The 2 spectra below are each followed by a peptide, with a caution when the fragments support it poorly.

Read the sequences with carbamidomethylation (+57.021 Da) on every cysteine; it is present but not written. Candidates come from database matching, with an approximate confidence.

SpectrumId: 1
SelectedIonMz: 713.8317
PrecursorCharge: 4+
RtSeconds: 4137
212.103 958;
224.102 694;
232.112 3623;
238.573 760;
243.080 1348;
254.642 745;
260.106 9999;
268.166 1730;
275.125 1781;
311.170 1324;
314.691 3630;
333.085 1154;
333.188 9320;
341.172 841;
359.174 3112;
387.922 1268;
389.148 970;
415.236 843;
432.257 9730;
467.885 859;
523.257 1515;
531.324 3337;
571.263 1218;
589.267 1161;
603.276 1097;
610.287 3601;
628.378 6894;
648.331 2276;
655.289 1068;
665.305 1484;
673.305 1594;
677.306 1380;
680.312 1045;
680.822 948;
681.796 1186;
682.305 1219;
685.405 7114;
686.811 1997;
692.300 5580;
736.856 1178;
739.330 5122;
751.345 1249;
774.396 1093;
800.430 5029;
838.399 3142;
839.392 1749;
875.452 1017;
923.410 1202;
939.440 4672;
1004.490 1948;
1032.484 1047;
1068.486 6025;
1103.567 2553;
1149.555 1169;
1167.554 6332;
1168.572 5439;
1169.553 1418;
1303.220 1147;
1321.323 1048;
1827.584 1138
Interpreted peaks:
m/z 1167.554: y10
m/z 1068.486: b9
m/z 610.287: y5
m/z 838.399: y7
m/z 665.305: b11^2
m/z 1149.555: y10-H2O
Plausible peptides: {"MMTKKP(+15.99)GMFFNPEESELDLTYGNR isolated at M+1": "15%", "MM(+15.99)TKKPGMFFNPEESELDLTYGNR isolated at M+1": "15%", "MMTKKPGM(+15.99)FFNPEESELDLTYGNR isolated at M+1": "15%", "M(+15.99)MTKKPGMFFNPEESELDLTYGNR isolated at M+1": "10%", "another sequence or form": "45%"}
The peaks do not settle the modification site.

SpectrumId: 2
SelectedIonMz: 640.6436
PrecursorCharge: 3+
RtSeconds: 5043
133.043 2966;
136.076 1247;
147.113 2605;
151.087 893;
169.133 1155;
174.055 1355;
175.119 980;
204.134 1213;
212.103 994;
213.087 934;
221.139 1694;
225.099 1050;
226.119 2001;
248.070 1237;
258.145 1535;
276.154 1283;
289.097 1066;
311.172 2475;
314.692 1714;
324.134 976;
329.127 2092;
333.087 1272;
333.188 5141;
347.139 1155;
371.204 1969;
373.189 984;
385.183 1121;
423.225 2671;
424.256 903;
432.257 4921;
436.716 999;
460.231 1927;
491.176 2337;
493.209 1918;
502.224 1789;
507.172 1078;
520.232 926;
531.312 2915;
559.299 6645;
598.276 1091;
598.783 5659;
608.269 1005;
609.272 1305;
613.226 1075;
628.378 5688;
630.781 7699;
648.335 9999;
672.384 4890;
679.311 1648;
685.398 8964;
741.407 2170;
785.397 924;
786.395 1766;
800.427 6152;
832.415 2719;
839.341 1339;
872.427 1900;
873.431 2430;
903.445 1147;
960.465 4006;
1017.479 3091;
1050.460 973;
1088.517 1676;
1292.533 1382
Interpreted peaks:
m/z 960.465: b8
m/z 832.415: b7
m/z 147.113: y1
m/z 226.119: b3-CH4SO
m/z 1088.517: b9
m/z 258.145: y2-H2O
m/z 276.154: y2
Plausible peptides: {"AM(+15.99)AEWVKQQAEREAEK": "25%", "AMAEW(+15.99)VKQQAEREAEK": "10%", "ETCSTLAESPRNGLQEK": "10%", "another sequence or form": "55%"}

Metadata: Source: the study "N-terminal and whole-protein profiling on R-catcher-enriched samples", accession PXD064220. The biological source of the sample is Homo sapiens. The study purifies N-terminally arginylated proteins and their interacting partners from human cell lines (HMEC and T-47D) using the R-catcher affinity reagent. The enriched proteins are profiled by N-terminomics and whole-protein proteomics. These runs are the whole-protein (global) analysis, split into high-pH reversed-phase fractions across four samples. Proteins were subjected to digestion with trypsin. Fragmentation was carried out by HCD, with Q Exactive as the instrument.